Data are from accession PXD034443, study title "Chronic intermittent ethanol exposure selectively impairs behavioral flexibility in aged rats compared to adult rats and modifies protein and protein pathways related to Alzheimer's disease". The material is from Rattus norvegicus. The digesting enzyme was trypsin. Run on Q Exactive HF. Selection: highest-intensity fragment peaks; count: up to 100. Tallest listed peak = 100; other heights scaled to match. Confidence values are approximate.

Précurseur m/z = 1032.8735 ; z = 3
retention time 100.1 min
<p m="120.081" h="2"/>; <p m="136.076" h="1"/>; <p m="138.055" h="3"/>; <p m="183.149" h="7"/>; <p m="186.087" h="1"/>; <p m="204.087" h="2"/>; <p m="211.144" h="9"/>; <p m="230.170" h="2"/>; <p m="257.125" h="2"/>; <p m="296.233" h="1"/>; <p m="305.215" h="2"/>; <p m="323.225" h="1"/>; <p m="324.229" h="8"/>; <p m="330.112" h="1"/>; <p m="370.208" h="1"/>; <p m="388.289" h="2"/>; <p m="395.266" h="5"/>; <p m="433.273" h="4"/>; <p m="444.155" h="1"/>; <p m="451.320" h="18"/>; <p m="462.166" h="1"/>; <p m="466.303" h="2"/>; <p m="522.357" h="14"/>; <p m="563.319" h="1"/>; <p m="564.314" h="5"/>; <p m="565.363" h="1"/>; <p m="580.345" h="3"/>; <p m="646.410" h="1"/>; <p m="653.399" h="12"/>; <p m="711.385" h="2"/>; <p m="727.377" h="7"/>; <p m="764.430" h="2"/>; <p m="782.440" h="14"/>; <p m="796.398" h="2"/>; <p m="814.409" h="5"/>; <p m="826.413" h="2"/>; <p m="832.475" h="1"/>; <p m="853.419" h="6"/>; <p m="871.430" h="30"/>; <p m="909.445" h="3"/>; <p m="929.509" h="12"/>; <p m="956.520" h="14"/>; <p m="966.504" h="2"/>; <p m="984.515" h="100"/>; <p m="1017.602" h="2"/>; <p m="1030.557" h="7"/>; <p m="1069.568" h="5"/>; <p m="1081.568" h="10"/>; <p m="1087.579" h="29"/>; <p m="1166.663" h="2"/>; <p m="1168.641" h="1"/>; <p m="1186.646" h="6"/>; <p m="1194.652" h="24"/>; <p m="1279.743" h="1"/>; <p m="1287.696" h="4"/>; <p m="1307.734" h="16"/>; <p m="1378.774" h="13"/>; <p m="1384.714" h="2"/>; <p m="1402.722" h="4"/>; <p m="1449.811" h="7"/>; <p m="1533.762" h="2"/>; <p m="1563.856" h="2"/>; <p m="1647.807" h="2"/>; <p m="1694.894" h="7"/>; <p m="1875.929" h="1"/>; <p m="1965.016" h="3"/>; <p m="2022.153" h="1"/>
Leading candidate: [TMTpro]-QMYSGIPIIAANMDTVGTFEMAK[TMTpro], 99%
PTMs: a TMTpro tag on the N-terminus and a TMTpro tag on K23
Elemental formula: C125[13C]14H224N28[15N]4O40S3
Mass error: -0.1 ppm
Intensity explained: 93%
Bond coverage: 22 of 22
Residues whose order the peaks leave open: none
Annotated peaks:
mz,ion
451.320,y_1
522.357,y_2
653.399,y_3
782.440,y_4
929.509,y_5
1030.557,y_6
1087.579,y_7
1186.646,y_8
1287.696,y_9
1402.722,y_10
1533.762,y_11
1647.807,y_12
433.273,b_1
564.314,b_2
727.377,b_3
814.409,b_4
871.430,b_5
984.515,b_6
1081.568,b_7
1194.652,b_8
1307.734,b_9
1378.774,b_10
1449.811,b_11
1563.856,b_12
1694.894,b_13
764.430,y_4-18
1069.568,y_7-18
1168.641,y_8-18
1384.714,y_10-18
796.398,b_4-18
853.419,b_5-18
966.504,b_6-18
956.520,a_6
1166.663,a_8
1279.743,a_9
183.149,int IP-28
186.087,int AN
211.144,int IP
257.125,int AAN
324.229,int IPI
370.208,int IAAN
395.266,int PIIA
462.166,int NMDT
466.303,int PIIAA
580.345,int PIIAAN
120.081,immonium F
136.076,immonium Y
305.215,whole tag